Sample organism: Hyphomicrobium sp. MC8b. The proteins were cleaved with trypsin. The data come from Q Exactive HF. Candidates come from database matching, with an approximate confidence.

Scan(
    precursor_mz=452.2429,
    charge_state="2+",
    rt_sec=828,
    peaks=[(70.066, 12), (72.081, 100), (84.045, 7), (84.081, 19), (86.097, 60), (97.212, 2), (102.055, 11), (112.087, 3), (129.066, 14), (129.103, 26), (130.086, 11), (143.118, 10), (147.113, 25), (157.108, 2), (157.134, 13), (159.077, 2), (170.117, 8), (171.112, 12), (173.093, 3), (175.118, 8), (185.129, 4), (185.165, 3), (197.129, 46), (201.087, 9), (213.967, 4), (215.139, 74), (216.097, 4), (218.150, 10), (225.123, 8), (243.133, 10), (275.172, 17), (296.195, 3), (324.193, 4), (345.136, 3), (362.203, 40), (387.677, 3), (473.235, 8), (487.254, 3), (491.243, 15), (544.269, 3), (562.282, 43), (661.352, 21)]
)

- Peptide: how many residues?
  Residue count: 9.

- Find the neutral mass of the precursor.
  Neutral mass = 2 × (m/z − 1.00728) = 902.471 Da.

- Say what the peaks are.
  147.113 → y1
218.150 → y2
275.172 → y3
362.203 → y4
491.243 → y5
562.282 → y6
661.352 → y7
243.133 → b2
129.103 → y1-H2O
130.086 → y1-NH3
173.093 → y4-NH3++
473.235 → y5-H2O
544.269 → y6-H2O
225.123 → b2-H2O
324.193 → b3-H2O
102.055 → a1
215.139 → a2
129.066 → GA internal
143.118 → VA-CO internal
171.112 → VA internal
201.087 → AE internal
216.097 → SGA internal
72.081 → imm. V
84.045 → imm. E-H2O
84.081 → imm. K-NH3
86.097 → imm. L/I

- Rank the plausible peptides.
  EIVAESGAK, 99%